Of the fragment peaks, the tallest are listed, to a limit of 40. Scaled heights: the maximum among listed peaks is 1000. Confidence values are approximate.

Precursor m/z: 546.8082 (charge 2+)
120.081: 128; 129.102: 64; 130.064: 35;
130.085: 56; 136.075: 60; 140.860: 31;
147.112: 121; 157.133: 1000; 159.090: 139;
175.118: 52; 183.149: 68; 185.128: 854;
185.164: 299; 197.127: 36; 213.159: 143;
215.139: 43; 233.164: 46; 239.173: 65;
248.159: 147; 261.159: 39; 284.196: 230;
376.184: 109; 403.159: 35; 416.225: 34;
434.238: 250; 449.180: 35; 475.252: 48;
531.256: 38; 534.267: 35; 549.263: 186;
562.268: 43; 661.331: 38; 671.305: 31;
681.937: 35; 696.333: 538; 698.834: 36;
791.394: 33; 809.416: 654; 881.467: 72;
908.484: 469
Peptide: ALVLFDWTK
Posterior probability: 99%
Also possible: none
Molecular formula: C54H81N11O13
Mass error: +0.3 ppm
Explained intensity: 89%
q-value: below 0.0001
From protein: NADH:ubiquinone reductase (non-electrogenic) (Mp_6g10460, A0AAF6BQK9)
Observed mass: 1091.602 Da
Assignments: 147.112: y1, 248.159: y2, 434.238: y3, 549.263: y4, 696.333: y5, 809.416: y6, 908.484: y7, 185.128: b2, 284.196: b3, 129.102: y1-H2O, 130.085: y1-NH3, 416.225: y3-H2O, 531.256: y4-H2O, 157.133: a2, 185.164: internal LV-CO, 213.159: internal LV, 233.164: internal LF-CO, 261.159: internal LF, 376.184: internal LFD, 403.159: internal DWT, 449.180: internal FDW, 475.252: internal VLFD, 562.268: internal LFDW, 120.081: immonium F, 159.090: immonium W

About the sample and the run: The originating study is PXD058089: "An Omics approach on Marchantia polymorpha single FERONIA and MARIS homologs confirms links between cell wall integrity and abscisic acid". The sample was taken from Marchantia polymorpha. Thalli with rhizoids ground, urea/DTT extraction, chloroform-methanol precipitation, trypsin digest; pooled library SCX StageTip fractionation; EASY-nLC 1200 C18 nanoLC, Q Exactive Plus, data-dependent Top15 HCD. Conditions of this sample: run type: fraction series; material: thallus with rhizoids; pooled conditions: Tak-1, Tak-2, Mpfer-1, Mpmri-1; extract: strong cation exchange fractionation; fraction: SCX fraction 8. Digest: trypsin. Recorded with HCD fragmentation (instrument: Q Exactive Plus).